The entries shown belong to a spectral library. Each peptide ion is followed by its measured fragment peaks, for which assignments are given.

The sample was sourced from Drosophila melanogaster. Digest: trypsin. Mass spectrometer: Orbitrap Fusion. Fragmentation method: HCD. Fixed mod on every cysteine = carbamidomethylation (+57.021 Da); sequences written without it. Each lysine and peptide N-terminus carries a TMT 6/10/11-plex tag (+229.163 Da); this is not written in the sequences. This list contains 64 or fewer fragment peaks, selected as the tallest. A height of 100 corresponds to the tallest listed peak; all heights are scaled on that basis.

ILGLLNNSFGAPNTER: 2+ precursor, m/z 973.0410
```text
(110.071, 11)
(120.081, 28) <imm F>
(133.043, 4)
(136.076, 22)
(158.092, 4) <y1-NH3>
(159.092, 8)
(175.119, 26) <y1>
(176.159, 4)
(185.092, 5)
(188.160, 4)
(199.108, 4)
(212.103, 12) <internal-PN>
(216.098, 4) <internal-NT>
(227.102, 5)
(227.957, 16)
(227.967, 6)
(230.150, 4)
(230.170, 100) <whole tag>
(243.134, 4)
(282.144, 4)
(304.161, 5) <y2>
(313.151, 7) <internal-PNT>
(315.259, 30) <a1>
(327.191, 6)
(343.254, 42) <b1>
(376.275, 22)
(442.193, 5) <internal-PNTE>
(456.338, 15) <b2>
(502.227, 4) <y4-NH3>
(513.360, 22) <b3>
(529.355, 9)
(587.335, 7)
(598.451, 11) <a4>
(599.278, 15) <y5-NH3>
(610.377, 4)
(616.304, 15) <y5>
(626.444, 21) <b4>
(692.421, 7)
(739.527, 10) <b5>
(744.363, 9) <y7>
(815.449, 11)
(818.457, 4)
(853.569, 6) <b6>
(886.484, 7)
(891.432, 8) <y8>
(964.527, 9) <precursor-NH3 2+>
(967.612, 7) <b7>
(978.464, 7) <y9>
(1040.530, 4)
(1054.646, 6) <b8>
(1092.507, 8) <y10>
(1189.523, 7) <y11-NH3>
(1206.545, 13) <y11>
(1258.737, 6) <b10>
(1319.634, 13) <y12>
(1329.770, 5) <b11>
(1432.713, 6) <y13>
(1489.737, 28) <y14>
(1602.823, 29) <y15>
(1769.929, 5)
(1772.931, 4)
(1786.944, 17)
(1789.958, 8)
(1790.948, 10)
```
Confidence in the match: 0.99

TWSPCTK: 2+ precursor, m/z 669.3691
```text
(110.071, 6)
(118.390, 6)
(124.168, 6)
(136.076, 7)
(139.182, 7)
(173.149, 13)
(175.156, 7)
(176.160, 9)
(184.604, 5)
(185.634, 6)
(186.153, 6)
(188.160, 13)
(198.715, 6)
(226.722, 6)
(227.961, 39)
(229.167, 7)
(230.094, 7)
(230.170, 98) <whole tag>
(235.224, 6)
(273.579, 6)
(287.191, 7)
(303.223, 20) <a1>
(309.117, 7)
(320.198, 5)
(331.217, 39) <b1>
(359.138, 7) <internal-PCT>
(373.702, 6)
(376.275, 28) <y1>
(407.691, 7)
(417.790, 6)
(446.482, 5)
(462.545, 6)
(473.330, 7)
(477.324, 21) <y2>
(489.302, 15) <a2>
(517.296, 27) <b2>
(560.828, 5)
(576.282, 8)
(576.334, 15) <a3>
(577.278, 7)
(604.328, 32) <b3>
(637.354, 6) <y3>
(734.407, 100) <y4>
(821.439, 35) <y5>
(833.414, 9)
(849.577, 6)
(924.508, 10)
(934.462, 8)
(1007.518, 17) <y6>
(1179.602, 25)
(1180.596, 36)
(1182.610, 19)
(1257.238, 8)
```
Confidence in the match: 0.99

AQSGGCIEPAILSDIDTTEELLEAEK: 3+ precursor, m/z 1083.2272
```text
(120.081, 6)
(141.102, 9) <internal-PA-CO>
(169.097, 28) <internal-PA>
(201.123, 9) <internal-LS>
(217.133, 11)
(227.955, 7)
(227.966, 5)
(230.169, 32) <whole tag>
(242.149, 6)
(244.093, 7)
(245.128, 15)
(254.186, 7)
(259.092, 7) <internal-EE>
(282.108, 6)
(282.181, 22) <internal-PAI>
(316.150, 8) <internal-LSD>
(344.197, 7) <y4-H2O 2+>
(360.139, 5) <internal-TEE>
(367.270, 6)
(376.275, 50) <y1>
(395.688, 6)
(406.726, 9)
(429.266, 7) <b2>
(452.232, 7)
(505.318, 35) <y2>
(516.298, 7) <b3>
(516.752, 10)
(565.279, 7)
(573.319, 9) <b4>
(576.355, 50) <y3>
(577.319, 10)
(579.314, 6)
(594.344, 17)
(597.323, 9) <internal-PAILSD>
(600.797, 8)
(630.340, 11) <b5>
(687.387, 10) <y4-H2O>
(699.362, 11)
(705.396, 39) <y4>
(707.428, 8)
(762.377, 12) <a6>
(790.371, 50) <b6>
(818.481, 29) <y5>
(821.471, 22)
(875.463, 9) <a7>
(903.455, 29) <b7>
(920.540, 17)
(931.566, 12) <y6>
(936.490, 7)
(970.532, 8)
(1004.506, 10) <a8>
(1032.496, 100) <b8>
(1055.561, 7)
(1060.610, 10) <y7>
(1172.593, 6) <a10>
(1189.651, 6) <y8>
(1190.657, 8) <y8 isotope>
(1200.586, 34) <b10>
(1263.728, 14)
(1313.667, 21) <b11>
(1426.756, 9) <b12>
(1506.776, 5) <y11>
(1507.767, 5) <y11 isotope>
(1629.817, 6)
```
Confidence in the match: 0.99

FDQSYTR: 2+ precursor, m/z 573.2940
```text
(110.071, 4)
(112.087, 7) <imm R-NH3>
(115.087, 6)
(116.070, 10)
(120.081, 5) <imm F>
(136.076, 43) <imm Y>
(143.118, 12)
(144.077, 4)
(148.075, 12)
(158.092, 19) <y1-NH3>
(169.133, 5)
(175.119, 54) <y1>
(186.153, 4)
(188.159, 4)
(193.097, 100)
(197.128, 6)
(215.139, 4)
(229.129, 4)
(230.170, 49) <whole tag>
(244.092, 4)
(246.156, 21)
(259.140, 12) <y2-NH3>
(261.159, 11)
(306.181, 32)
(313.114, 4)
(349.243, 4) <a1>
(359.213, 4)
(376.275, 20)
(377.238, 6) <b1>
(422.203, 4) <y3-NH3>
(446.235, 5)
(488.255, 5)
(492.266, 30) <b2>
(509.292, 6)
(523.313, 7)
(526.261, 4) <y4>
(539.339, 11)
(571.365, 8)
(581.351, 4)
(592.329, 4) <a3>
(620.324, 18) <b3>
(636.309, 7) <y5-H2O>
(637.292, 4) <y5-NH3>
(640.386, 11)
(654.320, 32) <y5>
(679.362, 9) <a4>
(689.346, 9) <b4-H2O>
(700.407, 10)
(707.356, 27) <b4>
(711.423, 9)
(766.345, 7)
(769.346, 9) <y6>
(771.445, 6)
(812.471, 19)
(842.424, 9) <a5>
(870.417, 6) <b5>
(872.493, 4)
(900.487, 9)
(916.415, 7)
(987.452, 25)
(987.516, 9)
(990.461, 7)
(990.525, 6)
(991.459, 14)
```
Confidence in the match: 0.99

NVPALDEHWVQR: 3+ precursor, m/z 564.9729
```text
(110.071, 100) <imm H>
(112.087, 7) <imm R-NH3>
(113.115, 5)
(116.070, 5)
(120.081, 8)
(141.102, 5) <internal-PA-CO>
(158.092, 8) <y1-NH3>
(159.092, 9) <imm W>
(169.097, 10) <internal-PA>
(173.149, 5)
(175.119, 41) <y1>
(176.160, 5)
(183.113, 5)
(188.159, 5)
(201.123, 12) <internal-LD-CO>
(221.103, 8)
(227.955, 9)
(227.966, 11)
(229.118, 7) <internal-LD>
(230.169, 53) <whole tag>
(234.642, 12)
(248.640, 9)
(249.098, 9) <internal-EH-H2O>
(267.108, 7) <internal-EH>
(286.151, 9) <y2-NH3>
(301.207, 11)
(301.242, 15)
(303.177, 9) <y2>
(329.238, 20)
(334.663, 20)
(344.212, 38) <b1>
(363.196, 9) <y5 2+>
(376.275, 15)
(377.239, 6)
(382.136, 7) <internal-DEH>
(399.184, 9)
(400.275, 5)
(402.246, 23) <y3>
(415.286, 20) <a2>
(433.297, 8)
(443.281, 60) <b2>
(477.234, 6)
(496.272, 5)
(527.270, 5)
(534.345, 5)
(540.335, 6) <b3>
(542.320, 5)
(577.795, 7)
(583.377, 8) <a4>
(588.325, 43) <y4>
(589.429, 5)
(591.291, 15)
(611.371, 28) <b4>
(725.383, 15) <y5>
(800.506, 10)
(801.510, 25)
(839.484, 13) <b6>
(855.431, 6)
(968.529, 8) <b7>
(969.455, 6) <y7>
(969.529, 9) <b7 isotope>
(970.456, 8) <y7 isotope>
(971.549, 9)
(975.546, 5)
```
Confidence in the match: 0.99